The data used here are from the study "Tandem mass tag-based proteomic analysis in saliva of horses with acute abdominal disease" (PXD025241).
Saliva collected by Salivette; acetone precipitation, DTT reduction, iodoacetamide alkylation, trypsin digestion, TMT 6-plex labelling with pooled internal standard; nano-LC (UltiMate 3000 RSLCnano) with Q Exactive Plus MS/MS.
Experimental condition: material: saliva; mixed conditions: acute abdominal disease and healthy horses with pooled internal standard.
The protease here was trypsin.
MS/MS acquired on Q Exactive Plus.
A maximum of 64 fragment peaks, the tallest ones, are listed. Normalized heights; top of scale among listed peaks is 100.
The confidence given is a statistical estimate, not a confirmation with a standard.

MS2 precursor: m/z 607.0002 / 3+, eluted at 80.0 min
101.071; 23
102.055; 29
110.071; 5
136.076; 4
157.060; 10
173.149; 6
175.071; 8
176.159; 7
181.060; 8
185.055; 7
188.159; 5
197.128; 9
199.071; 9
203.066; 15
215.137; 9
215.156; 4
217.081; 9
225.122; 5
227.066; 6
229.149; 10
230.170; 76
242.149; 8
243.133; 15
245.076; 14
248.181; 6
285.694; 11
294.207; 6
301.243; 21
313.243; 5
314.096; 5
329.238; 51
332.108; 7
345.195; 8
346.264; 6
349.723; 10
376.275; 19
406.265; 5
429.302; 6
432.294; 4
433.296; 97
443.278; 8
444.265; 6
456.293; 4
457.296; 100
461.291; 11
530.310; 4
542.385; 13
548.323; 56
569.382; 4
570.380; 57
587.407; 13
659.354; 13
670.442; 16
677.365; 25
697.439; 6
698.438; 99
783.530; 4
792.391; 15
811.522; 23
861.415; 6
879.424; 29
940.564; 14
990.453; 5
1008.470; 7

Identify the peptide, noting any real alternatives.
(tmt)-VQLQLESDEDGK(tmt) (near certain, 99%)

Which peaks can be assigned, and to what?
y1 +K(tmt): 376.275
y2 +G: 433.296
y3 +D: 548.323
y4 +E: 677.365
y5 +D: 792.391
y6 +S: 879.424
y7 +E: 1008.470
b1 +(tmt)-V: 329.238
b2 +Q: 457.296
b3 +L: 570.380
b4 +Q: 698.438
b5 +L: 811.522
b6 +E: 940.564
y3-H2O: 530.310
y4-H2O: 659.354
y6-H2O: 861.415
y7-H2O: 990.453
a1: 301.243
a2: 429.302
a3: 542.385
a4: 670.442
a5: 783.530
int. SD-CO: 175.071
int. SD-H2O: 185.055
int. ES-H2O: 199.071
int. SD: 203.066
int. LE-CO: 215.137
int. ES: 217.081
int. LE-H2O: 225.122
int. DE-H2O: 227.066
int. QL: 242.149
int. LE: 243.133
int. DE: 245.076
int. ESD-H2O: 314.096
int. ESD: 332.108
immonium Q: 101.071
immonium E: 102.055
cleaved tag: 230.170

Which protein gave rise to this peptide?
Lipid-binding serum glycoprotein N-terminal domain-containing protein (LOC111769984, A0A9L0SGN5), residues 198 to 209; the same sequence is also encoded elsewhere (other genes: 1).

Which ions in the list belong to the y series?
y1, y2, y3, y4, y5, y6 and y7.

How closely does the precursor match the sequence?
Expected m/z 606.9998; deviation +0.6 ppm.